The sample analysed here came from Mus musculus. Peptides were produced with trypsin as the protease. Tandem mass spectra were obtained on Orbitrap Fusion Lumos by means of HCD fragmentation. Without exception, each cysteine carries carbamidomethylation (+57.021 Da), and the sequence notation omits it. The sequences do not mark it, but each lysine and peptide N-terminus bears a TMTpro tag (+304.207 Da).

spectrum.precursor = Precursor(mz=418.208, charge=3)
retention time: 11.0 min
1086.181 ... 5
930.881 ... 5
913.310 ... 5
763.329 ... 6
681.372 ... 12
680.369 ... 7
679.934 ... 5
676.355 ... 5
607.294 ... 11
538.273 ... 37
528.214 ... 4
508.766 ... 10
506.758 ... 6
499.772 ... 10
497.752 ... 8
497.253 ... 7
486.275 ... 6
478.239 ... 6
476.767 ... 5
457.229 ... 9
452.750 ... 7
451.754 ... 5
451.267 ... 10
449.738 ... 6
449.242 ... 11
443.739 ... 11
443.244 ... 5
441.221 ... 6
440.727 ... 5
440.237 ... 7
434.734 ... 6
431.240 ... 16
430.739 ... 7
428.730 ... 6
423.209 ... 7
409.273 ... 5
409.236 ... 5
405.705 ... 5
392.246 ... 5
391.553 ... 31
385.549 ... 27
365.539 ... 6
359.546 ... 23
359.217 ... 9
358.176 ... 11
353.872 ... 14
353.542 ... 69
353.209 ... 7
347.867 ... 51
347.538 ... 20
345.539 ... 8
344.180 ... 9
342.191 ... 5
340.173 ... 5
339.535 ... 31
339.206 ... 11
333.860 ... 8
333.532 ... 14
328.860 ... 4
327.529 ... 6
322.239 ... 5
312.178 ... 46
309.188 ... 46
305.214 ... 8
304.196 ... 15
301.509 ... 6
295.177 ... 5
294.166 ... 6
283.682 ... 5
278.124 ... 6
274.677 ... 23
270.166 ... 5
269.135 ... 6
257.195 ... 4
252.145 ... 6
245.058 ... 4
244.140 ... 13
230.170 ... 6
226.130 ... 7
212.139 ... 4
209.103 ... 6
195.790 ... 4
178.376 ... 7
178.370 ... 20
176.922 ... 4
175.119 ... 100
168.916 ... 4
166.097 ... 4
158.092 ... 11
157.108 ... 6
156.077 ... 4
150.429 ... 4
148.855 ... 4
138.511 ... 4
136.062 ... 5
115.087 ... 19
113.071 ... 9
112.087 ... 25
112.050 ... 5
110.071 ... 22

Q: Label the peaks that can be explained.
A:
110.071	imm(H)
112.087	imm(R-NH3)
157.108	y_1-H2O
158.092	y_1-NH3
175.119	y_1
274.677	b_2 2+
294.166	y_2-H2O
305.214	cleaved tag
309.188	b_3-H3PO4 2+
312.178	y_2
358.176	b_3 2+
385.549	precursor-H3PO4 3+
392.246	b_1
423.209	y_3-H2O
441.221	y_3
538.273	y_4
607.294	y_5-H3PO4

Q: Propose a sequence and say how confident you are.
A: SRS[Phospho]PEHR
Estimated confidence: 99%

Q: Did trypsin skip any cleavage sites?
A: After R2; 1 in total.

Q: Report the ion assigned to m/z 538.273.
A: m/z 538.273, ion y_4, the last 4 residues (PEHR), charge 1+.

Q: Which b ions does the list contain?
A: b1, b2 and b3.

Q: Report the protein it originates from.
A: E3 ubiquitin-protein ligase RLIM (Rlim, Q9WTV7), residues 212 to 218.